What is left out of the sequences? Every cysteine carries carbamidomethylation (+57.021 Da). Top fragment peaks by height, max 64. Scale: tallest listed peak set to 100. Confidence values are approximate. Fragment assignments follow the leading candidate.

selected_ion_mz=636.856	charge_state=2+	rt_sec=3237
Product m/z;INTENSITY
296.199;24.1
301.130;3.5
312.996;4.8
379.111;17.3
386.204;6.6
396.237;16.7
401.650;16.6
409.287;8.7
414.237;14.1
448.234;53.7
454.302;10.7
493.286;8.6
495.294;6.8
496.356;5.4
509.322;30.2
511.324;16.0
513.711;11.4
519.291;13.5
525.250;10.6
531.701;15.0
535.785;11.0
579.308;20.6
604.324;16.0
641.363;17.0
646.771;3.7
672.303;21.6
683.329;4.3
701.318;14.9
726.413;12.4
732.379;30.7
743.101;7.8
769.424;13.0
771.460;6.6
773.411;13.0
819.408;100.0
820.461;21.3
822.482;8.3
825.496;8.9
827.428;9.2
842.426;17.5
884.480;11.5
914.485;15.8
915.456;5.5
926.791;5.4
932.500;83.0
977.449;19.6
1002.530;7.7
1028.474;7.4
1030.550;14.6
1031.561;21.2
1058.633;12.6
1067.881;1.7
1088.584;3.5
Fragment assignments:
448.234  y3
604.324  y5
732.379  y6
819.408  y7
932.500  y8
1031.561  y9
1088.584  y10
454.302  b5
726.413  b8
825.496  b9
914.485  y8-H2O
915.456  y8-NH3
535.785  y10-H2O++
386.204  internal LSQG
Putative peptide: ALGVLSQGVWSR (prob. 0.99)
PTMs: none; Formula: C57H93N17O16; Bond coverage: 8 of 11; Order taken from the database: A1-L2, W10-R12

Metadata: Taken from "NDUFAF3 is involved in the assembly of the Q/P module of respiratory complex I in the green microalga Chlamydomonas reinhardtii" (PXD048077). Taxon: Chlamydomonas reinhardtii. Recorded for this sample: material: purified mitochondria; extract: immunoprecipitation eluate. Proteolysis: trypsin. Instrument | Q Exactive.